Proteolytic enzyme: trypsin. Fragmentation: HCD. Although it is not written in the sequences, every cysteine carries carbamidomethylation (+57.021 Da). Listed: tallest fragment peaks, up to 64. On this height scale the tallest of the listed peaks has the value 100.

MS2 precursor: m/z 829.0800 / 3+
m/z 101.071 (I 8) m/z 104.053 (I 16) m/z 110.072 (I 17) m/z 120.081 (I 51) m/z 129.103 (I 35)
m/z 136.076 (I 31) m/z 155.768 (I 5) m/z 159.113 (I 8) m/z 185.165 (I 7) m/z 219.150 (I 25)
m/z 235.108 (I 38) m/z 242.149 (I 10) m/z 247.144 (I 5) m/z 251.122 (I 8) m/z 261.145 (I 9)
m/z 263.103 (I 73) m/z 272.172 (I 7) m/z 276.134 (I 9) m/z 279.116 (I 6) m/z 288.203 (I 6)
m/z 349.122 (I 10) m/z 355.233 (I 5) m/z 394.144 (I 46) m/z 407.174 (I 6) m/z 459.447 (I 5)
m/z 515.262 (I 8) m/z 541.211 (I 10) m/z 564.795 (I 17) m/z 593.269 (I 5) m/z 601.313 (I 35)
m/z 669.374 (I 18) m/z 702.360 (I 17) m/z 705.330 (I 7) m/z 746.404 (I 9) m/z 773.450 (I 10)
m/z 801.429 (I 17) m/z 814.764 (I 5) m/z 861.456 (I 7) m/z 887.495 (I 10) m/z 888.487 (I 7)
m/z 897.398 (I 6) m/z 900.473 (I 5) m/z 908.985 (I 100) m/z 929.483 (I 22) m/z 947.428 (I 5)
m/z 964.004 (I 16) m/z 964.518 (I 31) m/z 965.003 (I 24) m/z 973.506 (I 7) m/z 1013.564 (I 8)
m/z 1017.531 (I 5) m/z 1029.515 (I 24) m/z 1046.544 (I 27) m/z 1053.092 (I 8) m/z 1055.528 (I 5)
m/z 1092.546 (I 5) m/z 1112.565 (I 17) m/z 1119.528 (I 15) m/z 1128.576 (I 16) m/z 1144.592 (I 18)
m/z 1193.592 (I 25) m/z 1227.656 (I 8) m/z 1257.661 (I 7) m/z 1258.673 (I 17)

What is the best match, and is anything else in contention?
DFMFQPLDGLKTYQVTPMTPR
Conf.: 99%

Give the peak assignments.
y2 = 272.172 | y5 = 601.313 | y6 = 702.360 | y7 = 801.429 | y8 = 929.483 | y9 = 1092.546 | y10 = 1193.592 | y13^2 = 746.404 | y16^2 = 908.985 | y18^2 = 1046.544 | b2 = 263.103 | b3 = 394.144 | b4 = 541.211 | y16-NH3^2 = 900.473 | y17-H2O^2 = 964.004 | a2 = 235.108 | FM-CO internal = 251.122 | FQ internal = 276.134 | FM internal = 279.116 | MFQ internal = 407.174 | Imm-Q = 101.071 | Imm-M = 104.053 | Imm-F = 120.081 | Imm-Y = 136.076

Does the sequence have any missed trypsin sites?
n = 1; after K11.